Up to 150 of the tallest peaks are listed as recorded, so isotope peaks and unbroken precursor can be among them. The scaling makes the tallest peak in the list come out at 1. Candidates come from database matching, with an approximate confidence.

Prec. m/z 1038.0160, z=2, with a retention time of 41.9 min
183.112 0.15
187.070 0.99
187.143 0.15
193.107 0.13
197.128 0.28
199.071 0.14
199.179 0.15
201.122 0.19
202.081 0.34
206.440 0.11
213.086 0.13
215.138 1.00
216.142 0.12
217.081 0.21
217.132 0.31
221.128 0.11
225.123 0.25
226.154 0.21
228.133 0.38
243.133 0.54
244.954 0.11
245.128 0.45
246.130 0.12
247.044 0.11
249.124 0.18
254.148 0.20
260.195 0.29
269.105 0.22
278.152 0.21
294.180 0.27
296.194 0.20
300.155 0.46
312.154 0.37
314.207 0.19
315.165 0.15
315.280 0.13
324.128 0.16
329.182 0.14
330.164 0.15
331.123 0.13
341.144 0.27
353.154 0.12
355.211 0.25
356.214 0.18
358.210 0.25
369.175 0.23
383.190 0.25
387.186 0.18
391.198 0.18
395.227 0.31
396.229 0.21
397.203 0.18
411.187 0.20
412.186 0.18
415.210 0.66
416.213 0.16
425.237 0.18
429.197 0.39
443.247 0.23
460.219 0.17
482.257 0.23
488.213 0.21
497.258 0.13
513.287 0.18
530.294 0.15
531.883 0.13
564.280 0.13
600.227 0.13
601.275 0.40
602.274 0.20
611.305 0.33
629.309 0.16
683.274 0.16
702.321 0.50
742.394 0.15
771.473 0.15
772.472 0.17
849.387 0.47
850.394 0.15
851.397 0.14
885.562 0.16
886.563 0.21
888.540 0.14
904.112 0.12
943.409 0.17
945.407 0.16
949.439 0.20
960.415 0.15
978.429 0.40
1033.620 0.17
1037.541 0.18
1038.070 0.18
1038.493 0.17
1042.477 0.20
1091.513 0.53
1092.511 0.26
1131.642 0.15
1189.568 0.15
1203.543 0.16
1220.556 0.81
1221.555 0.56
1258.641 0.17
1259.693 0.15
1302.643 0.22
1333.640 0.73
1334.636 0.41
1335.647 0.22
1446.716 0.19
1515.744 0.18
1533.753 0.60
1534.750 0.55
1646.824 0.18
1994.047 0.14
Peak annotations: y2 = 278.152; y3 = 415.210; y5 = 601.275; y6 = 702.321; y7 = 849.387; y8 = 978.429; y9 = 1091.513; y10 = 1220.556; y11 = 1333.640; y12 = 1446.716; y13 = 1533.753; y14 = 1646.824; b2 = 243.133; b3 = 300.155; b4 = 429.197; b6 = 629.309; b7 = 742.394; y8-H2O = 960.415; y13-H2O = 1515.744; b2-H2O = 225.123; b4-H2O = 411.187; b6-H2O = 611.305; a2 = 215.138; ISL-H2O internal = 296.194; EIS-H2O internal = 312.154; ISL internal = 314.207; GEH internal = 324.128; EIS internal = 330.164; LIE internal = 356.214; GEIS internal = 387.186; EISL internal = 443.247; a2 iso1 = 216.142; y3 iso1 = 416.213; y5 iso1 = 602.274; y7 iso1 = 850.394; y7 iso2 = 851.397; y9 iso1 = 1092.511; y10 iso1 = 1221.555; y11 iso1 = 1334.636; y11 iso2 = 1335.647; y13 iso1 = 1534.750
Proposed peptide: EIGEISLIELEFTGEHMK
Certainty: 99%
Modified residues: none
Calculated mass: 2074.0293 Da
Mass error: -5.7 ppm
Intensity explained: 49%
Order not shown by the fragments: E1-I2, G14-E15, M17-K18

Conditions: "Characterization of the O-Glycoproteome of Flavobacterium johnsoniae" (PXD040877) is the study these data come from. Taxon: Flavobacterium johnsoniae UW101. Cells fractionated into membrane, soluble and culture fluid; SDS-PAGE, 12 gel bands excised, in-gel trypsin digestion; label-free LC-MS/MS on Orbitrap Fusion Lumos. Sample conditions: strain: UW101; material: soluble fraction; extract: SDS-PAGE gel bands, trypsin digest. The digesting enzyme was trypsin. Tandem mass spectra were obtained on Orbitrap Fusion Lumos.